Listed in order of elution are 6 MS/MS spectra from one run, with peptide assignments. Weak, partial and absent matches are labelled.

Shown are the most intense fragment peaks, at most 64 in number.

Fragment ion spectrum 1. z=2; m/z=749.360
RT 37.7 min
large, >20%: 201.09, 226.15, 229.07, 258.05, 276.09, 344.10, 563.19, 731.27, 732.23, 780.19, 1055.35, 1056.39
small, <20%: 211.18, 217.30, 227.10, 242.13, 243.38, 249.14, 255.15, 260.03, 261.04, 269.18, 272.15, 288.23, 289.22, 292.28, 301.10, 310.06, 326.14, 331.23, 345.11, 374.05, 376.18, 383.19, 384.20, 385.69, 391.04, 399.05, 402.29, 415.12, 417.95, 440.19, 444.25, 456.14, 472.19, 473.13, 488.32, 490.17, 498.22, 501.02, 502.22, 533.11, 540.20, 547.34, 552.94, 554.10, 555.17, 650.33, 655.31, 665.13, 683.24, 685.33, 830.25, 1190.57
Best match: DIDVPKFEYN(deam)EK - 98%
Monoisotopic mass: 1496.7035 Da | Observed mass: 1496.705 Da
What each peak is: 276.09 (y2); 391.04 (y3); 683.24 (y5); 830.25 (y6); 1055.35 (y8); 229.07 (b2); 344.10 (b3); 540.20 (b5); 326.14 (b3-H2O); 650.33 (b6-H2O); 201.09 (a2); 415.12 (a4); 1056.39 (y8 M+1)

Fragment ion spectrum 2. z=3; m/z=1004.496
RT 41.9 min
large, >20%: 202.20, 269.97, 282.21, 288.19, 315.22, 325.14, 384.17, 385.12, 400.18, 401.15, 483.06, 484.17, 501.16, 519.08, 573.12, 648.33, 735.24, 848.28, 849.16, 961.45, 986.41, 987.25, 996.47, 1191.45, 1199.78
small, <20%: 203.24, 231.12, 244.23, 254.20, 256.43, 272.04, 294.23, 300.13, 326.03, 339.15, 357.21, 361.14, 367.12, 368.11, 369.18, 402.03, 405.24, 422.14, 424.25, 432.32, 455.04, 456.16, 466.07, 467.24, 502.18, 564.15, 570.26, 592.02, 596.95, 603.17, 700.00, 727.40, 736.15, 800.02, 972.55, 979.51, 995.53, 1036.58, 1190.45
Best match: SNLSVLPIDEHTEENPEAKQELDQFK as its M+1 isotope - 45%; else SNLSVLPIDEHTEENPEAKQ(deam)ELDQFK - 30%
Observed mass: 3010.466 Da (M+1 peak)
What each peak is (best match): 294.23 (y2); 422.14 (y3); 1036.58 (y17++); 800.02 (y20+++); 202.20 (b2); 315.22 (b3); 501.16 (b5); 405.24 (y3-NH3); 384.17 (b4-H2O); 979.51 (b18-H2O++)

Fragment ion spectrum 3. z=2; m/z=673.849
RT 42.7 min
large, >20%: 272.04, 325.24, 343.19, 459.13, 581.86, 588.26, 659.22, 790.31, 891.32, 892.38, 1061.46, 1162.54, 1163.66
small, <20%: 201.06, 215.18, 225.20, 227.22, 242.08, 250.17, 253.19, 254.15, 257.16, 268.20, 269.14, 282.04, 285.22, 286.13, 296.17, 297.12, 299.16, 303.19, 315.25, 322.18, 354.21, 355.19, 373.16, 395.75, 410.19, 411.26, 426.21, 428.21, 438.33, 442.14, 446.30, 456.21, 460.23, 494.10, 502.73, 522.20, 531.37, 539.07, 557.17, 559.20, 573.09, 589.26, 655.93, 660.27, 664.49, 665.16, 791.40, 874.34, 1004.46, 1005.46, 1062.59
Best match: ALTGLTMAEHFR - 99%
Monoisotopic mass: 1345.6813 Da | Observed mass: 1345.683 Da
What each peak is: 322.18 (y2); 459.13 (y3); 588.26 (y4); 659.22 (y5); 790.31 (y6); 395.75 (y6++); 891.32 (y7); 446.30 (y7++); 1004.46 (y8); 502.73 (y8++); 1061.46 (y9); 531.37 (y9++); 1162.54 (y10); 581.86 (y10++); 286.13 (b3); 343.19 (b4); 456.21 (b5); 557.17 (b6); 442.14 (y3-NH3); 874.34 (y7-NH3); 522.20 (y9-H2O++); 268.20 (b3-H2O); 325.24 (b4-H2O); 438.33 (b5-H2O); 315.25 (a4); 428.21 (a5); 460.23 (y3 M+1); 589.26 (y4 M+1); 660.27 (y5 M+1); 791.40 (y6 M+1); 892.38 (y7 M+1); 1005.46 (y8 M+1); 1062.59 (y9 M+1); 1163.66 (y10 M+1)

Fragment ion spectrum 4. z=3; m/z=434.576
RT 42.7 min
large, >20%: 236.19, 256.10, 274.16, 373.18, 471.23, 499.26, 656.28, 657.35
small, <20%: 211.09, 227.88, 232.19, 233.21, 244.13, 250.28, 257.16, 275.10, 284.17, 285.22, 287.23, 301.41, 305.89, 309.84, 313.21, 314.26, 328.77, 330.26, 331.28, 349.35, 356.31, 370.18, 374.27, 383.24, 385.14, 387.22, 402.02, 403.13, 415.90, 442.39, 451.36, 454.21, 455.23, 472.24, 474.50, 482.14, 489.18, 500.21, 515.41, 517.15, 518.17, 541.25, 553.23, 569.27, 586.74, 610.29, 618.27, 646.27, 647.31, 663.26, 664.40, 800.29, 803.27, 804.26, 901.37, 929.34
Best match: RVGWFDS(-h2o)VVVR - 65%; else RVGWFD(-h2o)SVVVR - 20%
These differ only in where the modification sits.
Observed mass: 1300.706 Da
What each peak is (best match): 274.16 (y2); 373.18 (y3); 472.24 (y4); 541.25 (y5); 656.28 (y6); 328.77 (y6++); 803.27 (y7); 256.10 (b2); 313.21 (b3); 499.26 (b4); 646.27 (b5); 929.34 (b8); 454.21 (y4-H2O); 455.23 (y4-NH3); 482.14 (b4-NH3); 471.23 (a4); 374.27 (y3 M+1); 500.21 (b4 M+1); 647.31 (b5 M+1); 657.35 (y6 M+1); 804.26 (y7 M+1)

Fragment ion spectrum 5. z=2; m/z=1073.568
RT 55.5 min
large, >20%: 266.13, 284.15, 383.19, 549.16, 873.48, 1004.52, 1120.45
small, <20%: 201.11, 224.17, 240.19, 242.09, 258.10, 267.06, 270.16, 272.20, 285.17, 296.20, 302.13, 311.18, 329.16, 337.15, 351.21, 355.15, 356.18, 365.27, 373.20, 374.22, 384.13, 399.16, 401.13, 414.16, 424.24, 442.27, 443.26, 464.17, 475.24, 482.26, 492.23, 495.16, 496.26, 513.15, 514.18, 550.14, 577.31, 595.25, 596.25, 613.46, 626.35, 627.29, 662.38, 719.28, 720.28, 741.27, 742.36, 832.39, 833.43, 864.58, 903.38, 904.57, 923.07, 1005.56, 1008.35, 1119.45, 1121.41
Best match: no reliable match
Observed mass: 2145.121 Da

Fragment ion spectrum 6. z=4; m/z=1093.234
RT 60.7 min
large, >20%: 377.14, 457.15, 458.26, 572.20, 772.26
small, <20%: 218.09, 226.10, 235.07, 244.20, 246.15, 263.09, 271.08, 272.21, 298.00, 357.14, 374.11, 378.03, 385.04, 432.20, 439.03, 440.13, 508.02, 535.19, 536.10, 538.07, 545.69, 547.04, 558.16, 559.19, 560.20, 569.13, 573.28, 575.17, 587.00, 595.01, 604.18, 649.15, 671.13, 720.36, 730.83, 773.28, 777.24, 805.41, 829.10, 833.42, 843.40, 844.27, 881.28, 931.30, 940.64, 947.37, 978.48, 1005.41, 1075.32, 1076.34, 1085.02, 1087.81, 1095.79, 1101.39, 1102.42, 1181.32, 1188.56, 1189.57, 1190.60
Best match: MMNMMGYDAMTFGNHEFDKGPTVLSDFLSGNSATVDPANR as its M+1 isotope - 55%; else MMNMMGYDAMTFGNHEFDKGPTVLSDFLSGN(deam)SATVDPANR - 15%; else MMNMMGYDAMTFGN(deam)HEFDKGPTVLSDFLSGNSATVDPANR - 15%; else MMN(deam)MMGYDAMTFGNHEFDKGPTVLSDFLSGNSATVDPANR - 5%
The extra dalton could be deamidation or an isotope peak.
Observed mass: 4368.907 Da (M+1 peak)
What each peak is (best match): 457.15 (y4); 572.20 (y5); 772.26 (y7); 843.40 (y8); 1101.39 (y11); 1188.56 (y12); 1181.32 (y23++); 263.09 (b2); 377.14 (b3); 931.30 (b16++); 271.08 (y2-H2O); 440.13 (y4-NH3); 235.07 (a2); 378.03 (b3 M+1); 458.26 (y4 M+1); 844.27 (y8 M+1); 1102.42 (y11 M+1); 1189.57 (y12 M+1)

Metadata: The sample was sourced from Bacillus subtilis subsp. subtilis NCIB 3610 = ATCC 6051 = DSM 10. Sample details: strain: NCIB 3610; material: pellicle biofilm cells; time: 32 h. Cleavage enzyme: trypsin. For these spectra the fragmentation method was HCD. MS2 resolution: low (0.5 m/z tolerance).